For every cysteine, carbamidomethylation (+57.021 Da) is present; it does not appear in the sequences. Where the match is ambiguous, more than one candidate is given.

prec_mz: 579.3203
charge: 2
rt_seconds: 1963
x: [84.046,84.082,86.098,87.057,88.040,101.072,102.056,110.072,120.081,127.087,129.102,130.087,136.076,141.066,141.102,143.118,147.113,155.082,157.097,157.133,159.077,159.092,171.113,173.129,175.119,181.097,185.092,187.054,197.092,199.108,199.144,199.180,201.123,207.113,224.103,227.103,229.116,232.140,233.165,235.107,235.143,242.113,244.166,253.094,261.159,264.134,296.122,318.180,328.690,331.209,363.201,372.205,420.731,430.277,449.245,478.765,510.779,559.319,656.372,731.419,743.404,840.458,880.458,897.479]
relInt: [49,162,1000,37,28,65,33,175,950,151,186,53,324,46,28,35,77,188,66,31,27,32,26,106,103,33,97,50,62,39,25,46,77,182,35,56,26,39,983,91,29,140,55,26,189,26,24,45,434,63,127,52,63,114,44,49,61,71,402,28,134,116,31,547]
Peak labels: nothing assigned
Putative peptide: unidentified
Measured neutral mass: 1156.626 Da

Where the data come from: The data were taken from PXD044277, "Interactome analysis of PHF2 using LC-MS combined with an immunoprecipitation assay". The sample comes from Homo sapiens. Sample details: strain: HepG2; material: cells; genotype: overexpression of Flag/SBP-tagged PHF2; extract: streptavidin affinity pull-down; treatment: bait: Flag/SBP-PHF2. Protein cleavage by trypsin. MS instrument: Q Exactive | fragmentation: HCD.